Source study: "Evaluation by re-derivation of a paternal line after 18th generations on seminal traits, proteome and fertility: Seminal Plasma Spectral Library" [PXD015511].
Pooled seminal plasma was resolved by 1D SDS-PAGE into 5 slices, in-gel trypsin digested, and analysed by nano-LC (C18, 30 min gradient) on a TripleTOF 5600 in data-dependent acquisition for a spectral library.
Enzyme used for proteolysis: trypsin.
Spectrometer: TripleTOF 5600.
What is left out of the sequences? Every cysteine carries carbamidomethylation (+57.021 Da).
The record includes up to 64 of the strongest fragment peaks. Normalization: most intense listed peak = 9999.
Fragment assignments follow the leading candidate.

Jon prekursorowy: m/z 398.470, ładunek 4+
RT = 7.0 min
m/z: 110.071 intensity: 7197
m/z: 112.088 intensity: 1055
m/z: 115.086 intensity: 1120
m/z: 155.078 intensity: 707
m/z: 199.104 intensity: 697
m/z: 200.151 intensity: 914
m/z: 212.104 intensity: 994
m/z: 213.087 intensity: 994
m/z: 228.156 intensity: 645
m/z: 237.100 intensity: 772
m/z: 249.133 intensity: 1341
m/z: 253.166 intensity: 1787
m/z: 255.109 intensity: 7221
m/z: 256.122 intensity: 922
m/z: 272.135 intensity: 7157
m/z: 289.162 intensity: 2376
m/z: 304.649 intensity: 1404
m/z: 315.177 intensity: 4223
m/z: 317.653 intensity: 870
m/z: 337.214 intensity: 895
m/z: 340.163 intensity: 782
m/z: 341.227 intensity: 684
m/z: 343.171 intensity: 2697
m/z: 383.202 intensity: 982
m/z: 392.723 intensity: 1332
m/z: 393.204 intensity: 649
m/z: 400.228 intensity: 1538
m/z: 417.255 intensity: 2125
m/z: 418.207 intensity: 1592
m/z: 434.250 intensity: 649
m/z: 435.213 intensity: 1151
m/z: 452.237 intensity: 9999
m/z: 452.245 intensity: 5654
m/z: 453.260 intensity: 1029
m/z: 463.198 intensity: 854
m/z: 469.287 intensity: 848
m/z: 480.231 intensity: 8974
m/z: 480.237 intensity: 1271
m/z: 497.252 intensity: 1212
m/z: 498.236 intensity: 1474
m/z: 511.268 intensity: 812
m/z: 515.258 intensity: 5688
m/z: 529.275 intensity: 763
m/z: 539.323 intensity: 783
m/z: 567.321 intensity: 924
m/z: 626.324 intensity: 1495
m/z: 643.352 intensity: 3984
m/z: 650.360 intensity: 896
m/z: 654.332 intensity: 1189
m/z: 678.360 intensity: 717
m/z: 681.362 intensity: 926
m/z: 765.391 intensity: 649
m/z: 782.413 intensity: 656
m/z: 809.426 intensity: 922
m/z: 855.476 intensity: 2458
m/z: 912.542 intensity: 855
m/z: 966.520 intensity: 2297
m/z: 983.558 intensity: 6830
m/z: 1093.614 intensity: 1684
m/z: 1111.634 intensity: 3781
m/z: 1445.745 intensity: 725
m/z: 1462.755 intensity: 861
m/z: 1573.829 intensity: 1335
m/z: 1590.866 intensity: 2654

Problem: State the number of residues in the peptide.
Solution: The peptide is 13 residues long.

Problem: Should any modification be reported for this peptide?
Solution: No, nothing to report.

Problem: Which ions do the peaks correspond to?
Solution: [(417.255, "y(3) +NRK"), (643.352, "y(5) +PE"), (400.228, "y(6)++ +R"), (912.542, "y(7) +L"), (983.558, "y(8) +A"), (1111.634, "y(9) +Q"), (272.135, "b(2) +DR"), (343.171, "b(3) +A"), (480.231, "b(4) +H"), (304.649, "b(5)++ +Q"), (340.163, "b(6)++ +A"), (529.275, "y(4)-NH3"), (626.324, "y(5)-NH3"), (782.413, "y(6)-NH3"), (1093.614, "y(9)-H2O"), (255.109, "b(2)-NH3"), (463.198, "b(4)-NH3"), (315.177, "a(3)"), (452.237, "a(4)"), (341.227, "ALR internal"), (383.202, "RPE internal"), (469.287, "QALR internal"), (110.071, "Imm-H"), (112.088, "Imm-R-NH3")]

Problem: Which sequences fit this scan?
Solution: DRAHQALRPENRK, 0.99

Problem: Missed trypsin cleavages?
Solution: Uncut after R2 and R12; total 2.